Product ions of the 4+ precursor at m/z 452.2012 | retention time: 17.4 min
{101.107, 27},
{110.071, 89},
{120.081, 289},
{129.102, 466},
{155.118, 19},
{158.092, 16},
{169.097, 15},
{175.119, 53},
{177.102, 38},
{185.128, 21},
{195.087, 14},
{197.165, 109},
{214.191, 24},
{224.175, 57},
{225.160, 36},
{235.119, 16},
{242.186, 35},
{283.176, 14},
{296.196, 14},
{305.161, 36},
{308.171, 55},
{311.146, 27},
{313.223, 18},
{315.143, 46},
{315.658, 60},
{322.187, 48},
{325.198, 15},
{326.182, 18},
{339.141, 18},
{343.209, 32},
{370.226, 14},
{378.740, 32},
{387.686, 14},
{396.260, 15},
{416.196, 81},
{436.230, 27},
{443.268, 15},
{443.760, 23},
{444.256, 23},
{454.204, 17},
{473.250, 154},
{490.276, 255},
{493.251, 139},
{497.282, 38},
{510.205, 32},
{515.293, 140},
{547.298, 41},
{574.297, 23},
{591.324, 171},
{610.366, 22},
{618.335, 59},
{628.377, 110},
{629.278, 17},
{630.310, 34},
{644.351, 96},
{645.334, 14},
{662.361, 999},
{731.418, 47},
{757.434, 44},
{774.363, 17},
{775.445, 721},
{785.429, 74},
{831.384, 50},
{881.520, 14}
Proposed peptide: SGGHGGGFGGGFGGSHGGGFR
Posterior probability: 0.90
Also possible: none in contention
Theoretical neutral mass: 1804.7778 Da | Mass error: -1.2 ppm | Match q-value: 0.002 | From protein: Uncharacterized protein (O3P69_006056, A0AAW0U7Y3) | Residues: 376-396 | Neutral mass: 1804.776 Da | Peptide ends: one end was not made by the enzyme | Residues the ladder does not order: S1-H4, F8-F12, G14-S15
Assignments:
120.081 → immonium F
493.251 → y5
110.071 → immonium H
416.196 → y9++
315.658 → y6++
175.119 → y1
831.384 → y9
322.187 → y2
305.161 → y2-NH3
630.310 → y6
510.205 → b7
311.146 → a4
436.230 → y4
339.141 → b4
774.363 → y8
158.092 → y1-NH3
387.686 → y8++

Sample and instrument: The sample derives from Scylla paramamosain. Label-free proteomics of mud crab gills to study responses to low (5 ppt) and high (33 ppt) salinity compared with 25 ppt control, after 6 hours and 10 days of exposure. Three individuals per group were sampled. Digestion of the proteins employed trypsin. Fragmentation: HCD; instrument: Orbitrap Fusion Lumos.